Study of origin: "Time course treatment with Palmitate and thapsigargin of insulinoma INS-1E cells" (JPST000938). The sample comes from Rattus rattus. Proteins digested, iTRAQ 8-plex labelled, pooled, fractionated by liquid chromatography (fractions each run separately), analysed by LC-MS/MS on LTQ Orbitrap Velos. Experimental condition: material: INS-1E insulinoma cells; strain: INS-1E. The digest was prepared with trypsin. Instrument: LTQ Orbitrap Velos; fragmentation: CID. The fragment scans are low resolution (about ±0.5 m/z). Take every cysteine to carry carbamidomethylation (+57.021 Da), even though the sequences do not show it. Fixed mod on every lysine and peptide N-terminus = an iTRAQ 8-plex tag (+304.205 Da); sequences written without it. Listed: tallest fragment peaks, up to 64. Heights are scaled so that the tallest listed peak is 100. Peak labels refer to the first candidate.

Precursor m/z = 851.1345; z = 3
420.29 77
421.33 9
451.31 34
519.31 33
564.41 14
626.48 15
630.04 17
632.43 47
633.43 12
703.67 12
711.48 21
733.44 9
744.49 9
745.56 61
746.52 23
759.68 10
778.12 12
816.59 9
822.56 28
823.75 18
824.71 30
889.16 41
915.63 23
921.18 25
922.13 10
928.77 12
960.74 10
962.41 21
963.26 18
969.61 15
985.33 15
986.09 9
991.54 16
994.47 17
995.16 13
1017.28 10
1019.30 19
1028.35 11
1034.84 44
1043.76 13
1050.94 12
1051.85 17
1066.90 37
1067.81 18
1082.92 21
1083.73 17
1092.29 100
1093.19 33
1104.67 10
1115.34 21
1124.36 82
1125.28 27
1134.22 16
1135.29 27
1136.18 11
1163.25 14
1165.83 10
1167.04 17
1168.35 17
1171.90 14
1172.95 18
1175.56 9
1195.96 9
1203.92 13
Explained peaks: none made
Leading candidate: no reliable match
Precursor neutral mass: 2550.382 Da